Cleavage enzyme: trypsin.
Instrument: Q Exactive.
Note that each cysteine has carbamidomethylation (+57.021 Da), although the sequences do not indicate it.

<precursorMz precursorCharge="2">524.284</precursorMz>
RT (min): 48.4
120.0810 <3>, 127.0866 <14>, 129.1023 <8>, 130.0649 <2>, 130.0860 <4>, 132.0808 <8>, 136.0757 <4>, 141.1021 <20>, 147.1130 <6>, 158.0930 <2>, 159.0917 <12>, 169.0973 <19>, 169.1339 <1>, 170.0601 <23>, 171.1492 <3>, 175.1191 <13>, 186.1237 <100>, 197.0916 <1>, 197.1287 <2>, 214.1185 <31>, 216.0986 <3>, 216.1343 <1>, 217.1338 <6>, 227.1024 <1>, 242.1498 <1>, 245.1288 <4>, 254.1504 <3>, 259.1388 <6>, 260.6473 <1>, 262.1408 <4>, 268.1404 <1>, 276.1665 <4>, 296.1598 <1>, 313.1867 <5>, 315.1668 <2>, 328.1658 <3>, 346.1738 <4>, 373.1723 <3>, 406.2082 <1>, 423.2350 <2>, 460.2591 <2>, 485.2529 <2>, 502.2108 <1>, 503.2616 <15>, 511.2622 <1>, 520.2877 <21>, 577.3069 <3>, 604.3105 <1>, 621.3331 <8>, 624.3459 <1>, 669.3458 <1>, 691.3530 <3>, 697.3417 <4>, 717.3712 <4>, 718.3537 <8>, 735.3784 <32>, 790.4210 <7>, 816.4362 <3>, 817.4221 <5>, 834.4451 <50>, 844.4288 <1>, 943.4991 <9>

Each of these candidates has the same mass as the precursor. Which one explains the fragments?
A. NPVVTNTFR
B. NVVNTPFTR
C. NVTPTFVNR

B, i.e. NVVNTPFTR.

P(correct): 0.99
Peak annotations: 186.1237 is a2 | 834.4451 is y7 | 735.3784 is y6 | 214.1185 is b2 | 520.2877 is y4 | 503.2616 is y4-NH3 | 175.1191 is y1 | 718.3537 is y6-NH3 | 621.3331 is y5 | 259.1388 is y2-NH3 | 217.1338 is internal PF-CO | 817.4221 is y7-NH3 | 313.1867 is b3 | 717.3712 is y6-H2O | 346.1738 is internal TPF | 245.1288 is internal PF | 276.1665 is y2 | 816.4362 is y7-H2O | 216.0986 is internal NT | 328.1658 is internal TPF-H2O | 120.0810 is F immonium | 158.0930 is y1-NH3 | 315.1668 is internal VNT | 423.2350 is y3 | 604.3105 is y5-NH3 | 406.2082 is y3-NH3 | 197.0916 is b2-NH3 | 260.6473 is y4++ | 296.1598 is b3-NH3